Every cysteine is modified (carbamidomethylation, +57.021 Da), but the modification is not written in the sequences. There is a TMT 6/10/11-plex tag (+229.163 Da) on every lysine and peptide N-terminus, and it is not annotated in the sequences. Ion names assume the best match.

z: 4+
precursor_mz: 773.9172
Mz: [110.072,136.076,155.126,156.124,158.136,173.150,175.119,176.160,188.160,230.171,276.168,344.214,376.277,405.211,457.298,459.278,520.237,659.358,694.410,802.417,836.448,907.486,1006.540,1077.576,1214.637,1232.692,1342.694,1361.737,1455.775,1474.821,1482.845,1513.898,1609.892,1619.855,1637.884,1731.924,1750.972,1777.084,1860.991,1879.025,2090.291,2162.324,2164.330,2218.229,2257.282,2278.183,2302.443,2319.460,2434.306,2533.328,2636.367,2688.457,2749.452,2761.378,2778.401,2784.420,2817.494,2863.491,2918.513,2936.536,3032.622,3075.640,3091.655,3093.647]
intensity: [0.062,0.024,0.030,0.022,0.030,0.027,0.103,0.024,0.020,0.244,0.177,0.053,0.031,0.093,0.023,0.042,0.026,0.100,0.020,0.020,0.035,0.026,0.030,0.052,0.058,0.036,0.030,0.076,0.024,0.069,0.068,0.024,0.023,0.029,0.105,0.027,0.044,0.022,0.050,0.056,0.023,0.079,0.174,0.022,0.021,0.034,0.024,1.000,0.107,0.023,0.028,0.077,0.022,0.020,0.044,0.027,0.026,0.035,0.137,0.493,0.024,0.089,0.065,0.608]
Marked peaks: [(110.072, "imm(H)"), (136.076, "imm(Y)"), (175.119, "y_1"), (230.171, "whole tag"), (276.168, "y_2"), (344.214, "b_1"), (405.211, "y_3"), (457.298, "b_2"), (520.237, "y_4"), (659.358, "b_4"), (1006.540, "y_6"), (1077.576, "y_7"), (1214.637, "y_8"), (1232.692, "b_7"), (1342.694, "y_9"), (1361.737, "b_8"), (1455.775, "y_10"), (1474.821, "b_9"), (1609.892, "a_10"), (1637.884, "b_10"), (1731.924, "y_12"), (1750.972, "b_11"), (1879.025, "b_12"), (2218.229, "y_14"), (2434.306, "y_16"), (2636.367, "y_18"), (2688.457, "b_17"), (2749.452, "y_19"), (2817.494, "b_18")]
Candidate: NLSDSEKELYIQHAKEDETR
Match confidence: 0.99
Modifications: only the fixed ones | Molecular formula: C125[13C]12H221N32[15N]3O45 | Matched intensity: 35% | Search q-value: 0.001 | Species: Homo sapiens | Precursor neutral mass: 3091.640 Da | Order not shown by the fragments: S3-D4, S5-E6, K15-E16

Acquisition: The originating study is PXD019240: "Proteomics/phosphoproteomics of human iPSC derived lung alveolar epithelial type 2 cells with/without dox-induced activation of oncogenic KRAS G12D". Derived from Homo sapiens. The sample: strain: iPSC line with NKX2-1 GFP and SFTPC tdTomato reporters; material: iPSC-derived alveolar epithelial type 2 cells; genotype: doxycycline-inducible KRAS G12D in AAVS1; extract: whole proteome; tmt mix: doxycycline vs vehicle. The peptides result from digestion with trypsin. The spectra were recorded on Q Exactive HF-X. Fragment peaks have been charge-reduced to 1+ wherever their charge could be determined.